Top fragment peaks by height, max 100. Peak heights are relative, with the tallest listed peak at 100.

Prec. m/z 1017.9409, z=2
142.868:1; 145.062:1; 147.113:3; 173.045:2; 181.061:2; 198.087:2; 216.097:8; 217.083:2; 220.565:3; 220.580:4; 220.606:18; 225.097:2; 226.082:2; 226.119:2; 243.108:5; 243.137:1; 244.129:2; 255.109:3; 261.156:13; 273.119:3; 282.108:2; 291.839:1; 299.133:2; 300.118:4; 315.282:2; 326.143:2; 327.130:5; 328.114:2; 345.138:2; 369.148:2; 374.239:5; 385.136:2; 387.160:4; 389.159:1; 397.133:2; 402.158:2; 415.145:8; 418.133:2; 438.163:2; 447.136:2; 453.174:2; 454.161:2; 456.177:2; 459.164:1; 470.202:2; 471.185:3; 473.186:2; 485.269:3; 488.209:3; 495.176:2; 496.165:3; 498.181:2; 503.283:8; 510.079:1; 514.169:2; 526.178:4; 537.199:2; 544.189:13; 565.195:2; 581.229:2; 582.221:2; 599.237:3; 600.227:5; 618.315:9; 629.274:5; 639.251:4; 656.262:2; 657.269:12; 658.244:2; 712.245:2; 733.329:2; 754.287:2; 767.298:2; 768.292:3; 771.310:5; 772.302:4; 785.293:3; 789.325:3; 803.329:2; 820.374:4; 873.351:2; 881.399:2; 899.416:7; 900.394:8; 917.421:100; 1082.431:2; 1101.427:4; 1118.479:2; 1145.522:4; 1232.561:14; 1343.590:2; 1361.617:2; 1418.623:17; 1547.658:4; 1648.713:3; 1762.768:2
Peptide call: GSQNTEGESEVPSDDEINK
Certainty: very high, 99%
Mods: none
Theoretical neutral mass: 2033.8662 Da
Bond coverage: 16 of 18
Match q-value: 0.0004
Protein: High molecular weight rhoptry protein 2 (RhopH2, C0H571)
Species: Plasmodium falciparum
Annotation: y1 147.113, y2 261.156, y3 374.239, y4 503.283, y5 618.315, y6 733.329, y7 820.374, y8 917.421, y10 1145.522, y11 1232.561, y12 1361.617, y13 1418.623, y14 1547.658, y15 1648.713, y16 1762.768, b2 145.062, b3 273.119, b4 387.160, b5 488.209, b8 803.329, b11 1118.479, y2-NH3 244.129, y4-H2O 485.269, y8-H2O 899.416, y8-NH3 900.394, y12-H2O 1343.590, b3-H2O 255.109, b4-H2O 369.148, b5-H2O 470.202, b5-NH3 471.185, b6-H2O 599.237, b6-NH3 600.227, b7-H2O 656.262, b8-H2O 785.293, b11-NH3 1101.427, internal SQ-H2O 198.087, internal SQ 216.097, internal ES 217.083, internal QN 243.108, internal PSD-H2O 282.108, internal PSD 300.118, internal NTE-H2O 327.130, internal NTE 345.138, internal NTEG 402.158, internal PSDD 415.145, internal SDDE 447.136, internal DDEI 473.186, internal PSDDE 544.189, internal PSDDEI 657.269

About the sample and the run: Source organism: Plasmodium falciparum 3D7. Protease for the digest: trypsin. MS/MS on Q Exactive HF, fragmentation by HCD.